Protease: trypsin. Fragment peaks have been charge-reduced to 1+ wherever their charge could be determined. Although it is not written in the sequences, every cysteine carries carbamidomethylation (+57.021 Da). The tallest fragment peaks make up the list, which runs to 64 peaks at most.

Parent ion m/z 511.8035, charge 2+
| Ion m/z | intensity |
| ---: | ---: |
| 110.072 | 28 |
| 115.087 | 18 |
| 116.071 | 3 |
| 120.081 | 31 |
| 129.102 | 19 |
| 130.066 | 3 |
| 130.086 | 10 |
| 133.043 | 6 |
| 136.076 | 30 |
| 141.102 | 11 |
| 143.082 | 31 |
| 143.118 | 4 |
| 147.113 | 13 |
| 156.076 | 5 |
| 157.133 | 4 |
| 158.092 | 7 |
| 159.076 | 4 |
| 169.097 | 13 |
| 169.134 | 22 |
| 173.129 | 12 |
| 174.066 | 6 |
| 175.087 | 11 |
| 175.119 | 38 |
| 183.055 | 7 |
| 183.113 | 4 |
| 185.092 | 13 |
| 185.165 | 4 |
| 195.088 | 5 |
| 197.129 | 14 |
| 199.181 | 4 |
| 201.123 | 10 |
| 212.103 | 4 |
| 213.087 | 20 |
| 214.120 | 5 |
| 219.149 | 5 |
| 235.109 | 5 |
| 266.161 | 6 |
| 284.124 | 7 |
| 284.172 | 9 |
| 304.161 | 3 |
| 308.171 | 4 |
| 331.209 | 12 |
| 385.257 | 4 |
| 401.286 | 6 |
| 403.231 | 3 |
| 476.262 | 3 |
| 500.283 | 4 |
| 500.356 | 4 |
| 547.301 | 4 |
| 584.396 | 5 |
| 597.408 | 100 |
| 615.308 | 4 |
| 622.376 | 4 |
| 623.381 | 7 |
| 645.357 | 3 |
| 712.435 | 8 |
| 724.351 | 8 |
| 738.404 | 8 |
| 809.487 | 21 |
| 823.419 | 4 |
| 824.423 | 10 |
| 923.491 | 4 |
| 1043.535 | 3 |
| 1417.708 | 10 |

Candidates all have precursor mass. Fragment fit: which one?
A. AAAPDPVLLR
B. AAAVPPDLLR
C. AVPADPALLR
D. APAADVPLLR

Result: A, AAAPDPVLLR.

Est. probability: 99%
Assigned peaks:
115.087 a2
143.082 b2
158.092 y1-NH3
175.119 y1
214.120 b3
284.124 internal APD
401.286 y3
500.356 y4
597.408 y5
712.435 y6
809.487 y7